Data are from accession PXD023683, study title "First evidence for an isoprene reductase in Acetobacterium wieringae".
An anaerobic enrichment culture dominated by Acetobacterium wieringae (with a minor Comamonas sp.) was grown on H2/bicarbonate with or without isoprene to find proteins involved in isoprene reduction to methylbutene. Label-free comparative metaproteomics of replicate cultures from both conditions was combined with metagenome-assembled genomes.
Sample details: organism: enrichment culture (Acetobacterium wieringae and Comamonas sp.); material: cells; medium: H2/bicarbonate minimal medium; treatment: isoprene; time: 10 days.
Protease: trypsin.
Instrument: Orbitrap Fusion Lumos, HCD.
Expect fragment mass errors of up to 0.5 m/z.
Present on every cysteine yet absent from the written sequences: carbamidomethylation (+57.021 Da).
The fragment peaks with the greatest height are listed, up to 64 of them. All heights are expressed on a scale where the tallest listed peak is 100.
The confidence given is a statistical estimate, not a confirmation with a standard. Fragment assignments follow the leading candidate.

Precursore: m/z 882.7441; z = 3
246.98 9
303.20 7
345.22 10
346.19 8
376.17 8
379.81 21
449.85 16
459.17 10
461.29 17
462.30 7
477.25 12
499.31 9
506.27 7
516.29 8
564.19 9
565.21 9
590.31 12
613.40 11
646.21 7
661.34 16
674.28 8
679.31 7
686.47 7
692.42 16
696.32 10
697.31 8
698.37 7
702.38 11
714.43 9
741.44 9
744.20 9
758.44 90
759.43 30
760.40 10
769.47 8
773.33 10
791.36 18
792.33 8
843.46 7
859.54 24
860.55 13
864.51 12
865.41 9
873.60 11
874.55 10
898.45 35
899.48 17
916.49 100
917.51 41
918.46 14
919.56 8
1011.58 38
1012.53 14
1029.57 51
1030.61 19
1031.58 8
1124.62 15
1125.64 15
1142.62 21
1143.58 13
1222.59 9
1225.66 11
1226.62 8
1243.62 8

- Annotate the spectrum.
  303.20: y3+
461.29: y5+
590.31: y6+
661.34: y7+
758.44: y8+
379.81: y8++
859.54: y9+
916.49: y10+
1029.57: y11+
1142.62: y12+
1243.62: y13+
246.98: b2+
376.17: b3+
477.25: b4+
564.19: b5+
692.42: b6+
791.36: b7+
702.38: b12++
741.44: y8-NH3+
898.45: y10-H2O+
1125.64: y12-NH3+
1225.66: y13-H2O+
613.40: y13-H2O++
459.17: b4-H2O+
674.28: b6-H2O+
773.33: b7-H2O+
1011.58: b9+ or y11-H2O+
1124.62: y12-H2O+ or b10-H2O+
462.30: y5+ M+1
759.43: y8+ M+1
792.33: b7+ M+1
860.55: y9+ M+1
917.51: y10+ M+1
1030.61: y11+ M+1
1143.58: y12+ M+1
1226.62: y13-H2O+ M+1

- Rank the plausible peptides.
    MDETSQVYGMNFTLLGTPAEGTAGR 0.99

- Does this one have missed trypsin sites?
  Zero.

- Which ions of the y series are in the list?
  y3, y5, y6, y7, y8, y9, y10, y11, y12 and y13.